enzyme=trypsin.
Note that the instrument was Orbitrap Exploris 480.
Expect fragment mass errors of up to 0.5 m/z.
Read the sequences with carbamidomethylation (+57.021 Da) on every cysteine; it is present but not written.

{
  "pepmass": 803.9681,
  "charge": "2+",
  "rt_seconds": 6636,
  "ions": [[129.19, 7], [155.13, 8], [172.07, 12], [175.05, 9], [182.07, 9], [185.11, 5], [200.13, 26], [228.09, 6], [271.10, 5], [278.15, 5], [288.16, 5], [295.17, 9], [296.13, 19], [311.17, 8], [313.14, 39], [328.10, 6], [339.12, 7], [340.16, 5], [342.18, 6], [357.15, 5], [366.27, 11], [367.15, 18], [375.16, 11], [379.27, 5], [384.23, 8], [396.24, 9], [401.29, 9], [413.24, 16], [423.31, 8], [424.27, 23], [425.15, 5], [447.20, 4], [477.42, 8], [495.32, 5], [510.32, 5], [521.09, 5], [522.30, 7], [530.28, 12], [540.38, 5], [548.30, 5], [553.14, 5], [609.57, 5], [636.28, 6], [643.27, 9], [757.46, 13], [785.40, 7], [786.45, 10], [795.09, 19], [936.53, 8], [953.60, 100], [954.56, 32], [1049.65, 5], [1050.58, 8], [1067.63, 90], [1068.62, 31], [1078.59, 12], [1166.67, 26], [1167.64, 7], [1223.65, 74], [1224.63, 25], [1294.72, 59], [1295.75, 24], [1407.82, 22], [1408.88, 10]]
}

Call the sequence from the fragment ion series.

A precursor at m/z 803.9681 with charge 2+ means a neutral mass of 1605.922 Da.

y ladder as read from the C-terminus, with water plus a proton (19.018) as the base:
y1 175.05: +156.03 = R
y2 288.16: +113.11 = L/I
y3 401.29: +113.13 = L/I
y4 530.28: +128.99 = E
y5 643.27: +112.99 = L/I
y6 757.46: +114.19 = N
y8 953.60: +196.14 = a mass that would fit P + V
y9 1067.63: +114.03 = N
y10 1166.67: +99.04 = V
y11 1223.65: +56.98 = G
y12 1294.72: +71.07 = A
y13 1407.82: +113.10 = L/I
Step from the final y ion to the whole peptide (MH+): 199.11 = a mass that would fit A + K/Q

The b series is read from the N-terminus and starts from a proton (1.007):
b2 200.13: +199.12 = a mass that would fit A + K/Q
b3 313.14: +113.01 = L/I
b(n) 540.38: +227.24 = a mass that would fit A + R, or K/Q + V, or L/I + N

The steps fix {199.12}LAGVN{196.14}NLELLR, where a mass stands for residues that they leave open. L = Leu or Ile.

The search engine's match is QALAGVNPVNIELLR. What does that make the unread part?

199.12 Da is QA, whose residues add up to 199.096.
196.14 Da is PV, whose residues add up to 196.121.
Calculated mass 1605.920 Da; observed 1605.922 Da.

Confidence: very high
Fragment ions: a2+ at 172.07; y1+ at 175.05; b2-H2O+ at 182.07; b2+ at 200.13; y2-NH3+ at 271.10; y2+ at 288.16; b3-H2O+ at 295.17; b3-NH3+ at 296.13; b3+ at 313.14; b4-H2O+ at 366.27; b4-NH3+ at 367.15; y3+ at 401.29; a5+ at 413.24; b5-H2O+ at 423.31; b5-NH3+ at 424.27; b5-NH3+ isotope at 425.15; y8++ at 477.42; b6-H2O+ at 522.30; y4+ at 530.28; b6+ at 540.38; b7-H2O+ at 636.28; y5+ at 643.27; y6+ at 757.46; precursor-H2O++ at 795.09; y8-NH3+ or a10+ at 936.53; y8+ at 953.60; y8+ isotope at 954.56; y9-NH3+ at 1050.58; y9+ at 1067.63; y9+ isotope at 1068.62; y10+ at 1166.67; y10+ isotope at 1167.64; y11+ at 1223.65; y11+ isotope at 1224.63; y12+ at 1294.72; y12+ isotope at 1295.75; y13+ at 1407.82; y13+ isotope at 1408.88